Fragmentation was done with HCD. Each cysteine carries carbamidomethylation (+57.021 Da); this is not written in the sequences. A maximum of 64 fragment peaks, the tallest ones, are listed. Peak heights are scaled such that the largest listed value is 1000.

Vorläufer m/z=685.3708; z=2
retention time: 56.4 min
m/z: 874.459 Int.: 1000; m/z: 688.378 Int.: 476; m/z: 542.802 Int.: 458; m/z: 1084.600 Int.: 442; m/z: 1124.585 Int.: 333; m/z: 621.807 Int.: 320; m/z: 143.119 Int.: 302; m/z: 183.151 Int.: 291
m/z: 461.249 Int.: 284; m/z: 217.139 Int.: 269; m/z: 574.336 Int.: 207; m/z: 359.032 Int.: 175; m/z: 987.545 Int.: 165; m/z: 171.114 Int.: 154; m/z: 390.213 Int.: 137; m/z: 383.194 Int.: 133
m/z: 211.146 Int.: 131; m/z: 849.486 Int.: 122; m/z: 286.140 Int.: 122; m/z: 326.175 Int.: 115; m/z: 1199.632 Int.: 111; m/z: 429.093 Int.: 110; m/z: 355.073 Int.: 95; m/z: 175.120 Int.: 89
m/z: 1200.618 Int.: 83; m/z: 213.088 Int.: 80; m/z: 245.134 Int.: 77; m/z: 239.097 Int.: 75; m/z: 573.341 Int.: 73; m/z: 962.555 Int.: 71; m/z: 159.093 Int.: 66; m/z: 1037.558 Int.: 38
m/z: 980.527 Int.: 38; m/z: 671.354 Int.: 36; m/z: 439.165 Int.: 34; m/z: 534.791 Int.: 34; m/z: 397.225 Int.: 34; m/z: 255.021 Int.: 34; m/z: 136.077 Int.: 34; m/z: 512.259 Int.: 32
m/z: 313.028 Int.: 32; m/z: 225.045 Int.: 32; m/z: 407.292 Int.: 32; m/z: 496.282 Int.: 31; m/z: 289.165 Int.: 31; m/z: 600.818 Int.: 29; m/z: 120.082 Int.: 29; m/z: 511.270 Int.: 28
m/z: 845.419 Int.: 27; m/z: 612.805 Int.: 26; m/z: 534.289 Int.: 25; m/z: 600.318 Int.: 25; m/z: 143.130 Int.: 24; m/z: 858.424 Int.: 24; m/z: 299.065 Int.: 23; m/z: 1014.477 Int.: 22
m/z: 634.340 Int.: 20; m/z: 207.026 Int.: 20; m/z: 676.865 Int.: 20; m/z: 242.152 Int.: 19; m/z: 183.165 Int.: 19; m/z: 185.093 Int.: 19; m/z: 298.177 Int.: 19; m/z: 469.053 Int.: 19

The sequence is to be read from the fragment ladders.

With m/z 685.3708 and charge 2+, the precursor has a neutral mass of 1368.727 Da.

y series | from C-terminus | start H2O + H+ (19.018):
y1 175.120: +156.102 = R
y2 289.165: +114.045 = N
y3 390.213: +101.048 = T
y4 461.249: +71.036 = A
y5 574.336: +113.087 = L/I
y6 688.378: +114.042 = N
y7 874.459: +186.081 = W
y8 987.545: +113.086 = L/I
y9 1084.600: +97.055 = P
y10 1199.632: +115.032 = D
Between the last y ion and the whole peptide (MH+): 170.10 = a gap consistent with A + V, or G + L/I

With a proton (1.007) as the starting point, the b ladder from the N-terminus reads:
b2 171.114: +170.107 = a gap consistent with A + V, or G + L/I
b3 286.140: +115.026 = D
b4 383.194: +97.054 = P
b5 496.282: +113.088 = L/I
b 980.527: +484.245 = residues not identified by this step
Delta (MH+ - H2O - last b): 371.20 = residues not identified by this step

Reading, N- to C-terminus: <170.107>DPLWNLATNR (unresolved stretches are given as masses). Any L could be I.

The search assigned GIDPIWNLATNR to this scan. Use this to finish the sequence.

The gap of 170.107 is GI, calculated 170.106.
Its calculated mass is 1368.715 Da, and the precursor gives 1368.727.

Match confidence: 99%
Annotated peaks:
| m/z | ion |
|---|---|
| 874.459 | y(7) |
| 688.378 | y(6) |
| 542.802 | y(9)^2 |
| 1084.600 | y(9) |
| 143.119 | a(2) |
| 183.151 | internal-PI-CO |
| 461.249 | y(4) |
| 574.336 | y(5) |
| 987.545 | y(8) |
| 171.114 | b(2) |
| 390.213 | y(3) |
| 383.194 | b(4) |
| 211.146 | internal-PI |
| 286.140 | b(3) |
| 326.175 | internal-IDP |
| 1199.632 | y(10) |
| 175.120 | y(1) |
| 213.088 | internal-DP |
| 159.093 | immonium W |
| 980.527 | b(9) |
| 671.354 | y(6)-NH3 |
| 397.225 | internal-PIW |
| 496.282 | b(5) |
| 289.165 | y(2) |
| 600.818 | y(10)^2 iso1 |
| 511.270 | internal-PIWN |
| 534.289 | y(9)-NH3^2 |
| 600.318 | y(10)^2 |
| 185.093 | internal-DP-CO |